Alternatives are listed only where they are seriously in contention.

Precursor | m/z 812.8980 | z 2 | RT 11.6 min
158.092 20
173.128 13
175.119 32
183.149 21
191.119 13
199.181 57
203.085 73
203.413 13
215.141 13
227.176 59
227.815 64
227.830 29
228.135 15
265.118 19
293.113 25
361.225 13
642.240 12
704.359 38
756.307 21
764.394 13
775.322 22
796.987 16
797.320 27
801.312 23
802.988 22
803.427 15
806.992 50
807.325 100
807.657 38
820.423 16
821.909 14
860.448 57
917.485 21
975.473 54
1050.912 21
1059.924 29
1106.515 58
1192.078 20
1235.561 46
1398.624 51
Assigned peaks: 175.119 = y1+ +R, 704.359 = y6+, 803.427 = y7+ +V, 860.448 = y8+ +G, 975.473 = y9+ +D, 1106.515 = y10+ +M, 1235.561 = y11+ +E, 1398.624 = y12+ +Y, 227.176 = b2+ +IL, 158.092 = y1-NH3+, 199.181 = a2+
Possible peptides:
#1 ILYEMDGVSEELAR	99%
Monoisotopic mass: 1623.7814 Da
Precursor mass error: +0.0 ppm
Share of listed intensity explained: 39%
Observed mass: 1623.781 Da

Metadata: Digestion enzyme: trypsin. Acquisition was done on Orbitrap Exploris 240.